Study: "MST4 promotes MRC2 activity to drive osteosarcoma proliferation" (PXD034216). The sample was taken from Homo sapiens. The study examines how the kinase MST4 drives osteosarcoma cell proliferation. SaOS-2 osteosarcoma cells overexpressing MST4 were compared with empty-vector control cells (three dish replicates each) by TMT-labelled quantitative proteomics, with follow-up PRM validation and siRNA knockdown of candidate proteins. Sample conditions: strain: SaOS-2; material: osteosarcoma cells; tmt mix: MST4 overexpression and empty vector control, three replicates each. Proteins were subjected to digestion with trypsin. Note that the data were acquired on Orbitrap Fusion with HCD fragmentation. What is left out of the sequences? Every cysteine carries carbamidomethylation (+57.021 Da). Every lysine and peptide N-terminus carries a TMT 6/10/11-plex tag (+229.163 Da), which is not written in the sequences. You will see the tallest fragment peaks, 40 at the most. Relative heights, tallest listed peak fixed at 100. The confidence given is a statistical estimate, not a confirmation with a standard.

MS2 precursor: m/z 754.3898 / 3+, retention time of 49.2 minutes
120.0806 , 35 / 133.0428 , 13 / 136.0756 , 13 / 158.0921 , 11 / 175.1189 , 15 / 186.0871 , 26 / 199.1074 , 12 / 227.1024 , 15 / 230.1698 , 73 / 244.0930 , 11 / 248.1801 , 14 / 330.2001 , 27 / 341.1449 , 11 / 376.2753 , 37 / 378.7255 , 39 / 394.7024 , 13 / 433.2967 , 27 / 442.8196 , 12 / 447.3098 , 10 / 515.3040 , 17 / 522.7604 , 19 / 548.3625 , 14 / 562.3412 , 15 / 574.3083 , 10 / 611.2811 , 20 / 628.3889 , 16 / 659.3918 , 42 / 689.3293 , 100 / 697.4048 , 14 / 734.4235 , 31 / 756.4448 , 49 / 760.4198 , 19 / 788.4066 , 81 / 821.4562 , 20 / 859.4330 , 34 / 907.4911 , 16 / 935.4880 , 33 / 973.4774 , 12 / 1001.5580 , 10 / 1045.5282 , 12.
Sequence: GVELCFPENETPPEGK
Chance of being right: 0.99
Calculated mass: 2260.1451 Da
Precursor error: +1.1 ppm
Explained intensity: 49%
Cleavages seen: 8 of 15
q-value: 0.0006
Protein match: Serine/threonine-protein kinase ATR (ATR, Q13535)
Position in protein: 1979-1994
Organism: Homo sapiens
Fragment matches:
| m/z | ion |
|---|---|
| 120.0806 | immonium F |
| 133.0428 | immonium C(cam) |
| 199.1074 | int(TP) |
| 227.1024 | int(PE) |
| 230.1698 | whole tag |
| 244.0930 | int(EN) |
| 330.2001 | y4 2+ |
| 341.1449 | int(PEN) |
| 376.2753 | y1 |
| 378.7255 | y5 2+ |
| 433.2967 | y2 |
| 515.3040 | b3 |
| 562.3412 | y3 |
| 628.3889 | b4 |
| 659.3918 | y4 |
| 756.4448 | y5 |
| 907.4911 | a6 |
| 935.4880 | b6 |